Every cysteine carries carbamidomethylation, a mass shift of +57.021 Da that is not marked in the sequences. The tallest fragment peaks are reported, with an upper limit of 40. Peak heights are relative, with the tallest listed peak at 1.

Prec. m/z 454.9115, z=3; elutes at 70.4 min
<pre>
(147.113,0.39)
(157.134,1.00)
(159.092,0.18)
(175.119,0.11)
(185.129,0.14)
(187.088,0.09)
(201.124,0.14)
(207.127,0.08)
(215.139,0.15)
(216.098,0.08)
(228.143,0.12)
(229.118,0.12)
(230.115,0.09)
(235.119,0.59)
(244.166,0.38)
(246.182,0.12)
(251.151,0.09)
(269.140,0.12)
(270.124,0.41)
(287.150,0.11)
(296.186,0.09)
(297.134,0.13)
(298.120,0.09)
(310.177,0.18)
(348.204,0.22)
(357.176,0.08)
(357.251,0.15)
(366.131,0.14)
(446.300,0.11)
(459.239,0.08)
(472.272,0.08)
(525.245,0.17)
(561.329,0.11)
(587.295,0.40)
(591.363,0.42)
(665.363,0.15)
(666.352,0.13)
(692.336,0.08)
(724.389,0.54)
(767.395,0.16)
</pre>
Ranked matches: {"QWLDTQPHLPK": 0.90}
Modified residues: none | Precursor mass error: +2.6 ppm | Precursor neutral mass: 1361.713 Da | Order not shown by the fragments: Q1-Q6, P7-H8
Ions assigned: 147.113 (y(1)) | 159.092 (imm(W)) | 244.166 (y(2)) | 287.150 (a(2)) | 296.186 (y(5)++) | 297.134 (b(2)-H2O) | 298.120 (b(2)-NH3) | 348.204 (internal PHL) | 357.251 (y(3)) | 525.245 (b(4)-H2O) | 591.363 (y(5))

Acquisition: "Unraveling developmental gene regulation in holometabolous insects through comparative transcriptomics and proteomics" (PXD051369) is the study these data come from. The material is from Bombyx mori. Sample details: material: whole animal; time: egg, freshly laid (white); stage: egg. Proteins were cut into peptides with trypsin. Spectra were recorded on Orbitrap Exploris 480 using HCD fragmentation.